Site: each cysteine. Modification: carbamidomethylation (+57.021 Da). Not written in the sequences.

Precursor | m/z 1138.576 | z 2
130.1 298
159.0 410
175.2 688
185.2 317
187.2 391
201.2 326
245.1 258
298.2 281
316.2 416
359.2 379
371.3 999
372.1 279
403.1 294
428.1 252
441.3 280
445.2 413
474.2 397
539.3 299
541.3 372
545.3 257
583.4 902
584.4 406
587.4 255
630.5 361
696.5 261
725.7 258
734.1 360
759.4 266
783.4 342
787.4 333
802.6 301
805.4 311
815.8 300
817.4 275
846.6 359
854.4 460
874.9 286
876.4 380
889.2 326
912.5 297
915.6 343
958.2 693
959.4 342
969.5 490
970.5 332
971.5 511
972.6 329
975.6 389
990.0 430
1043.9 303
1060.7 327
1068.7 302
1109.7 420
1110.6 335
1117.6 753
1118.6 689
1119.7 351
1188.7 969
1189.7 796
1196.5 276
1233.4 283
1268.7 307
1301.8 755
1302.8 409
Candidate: ASGEM(ox)LEAAVIAGLTSEGVDALR 99%
Chemical formula: C95H162N26O36S | Theoretical neutral mass: 2275.1366 Da | Bonds covered: 12 of 22 | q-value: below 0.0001 | Taxon: Mycolicibacterium smegmatis | Order taken from the database: A1-S2, G3-A8, L14-T15, G18-D20, A21-L22
Identified fragments: 159.0 is b2, 175.2 is y1, 359.2 is y3, 474.2 is y4 or b5-H2O, 587.4 is b6-H2O, 630.5 is y6, 759.4 is y7, 805.4 is b8, 846.6 is y8, 876.4 is b9, 975.6 is b10, 1060.7 is y10, 1117.6 is y11, 1188.7 is y12, 1189.7 is y12 13C, 1301.8 is y13, 1302.8 is y13 13C

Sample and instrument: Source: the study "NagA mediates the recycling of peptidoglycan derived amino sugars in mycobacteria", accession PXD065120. The sample was obtained from Mycolicibacterium smegmatis. The sample: material: whole cells; medium: Middlebrook 7H9; time: mid-exponential phase (OD600 0.8); genotype: wild type. The digest was prepared with trypsin. These spectra were measured on Orbitrap Fusion. MS2 resolution: low (0.5 m/z tolerance).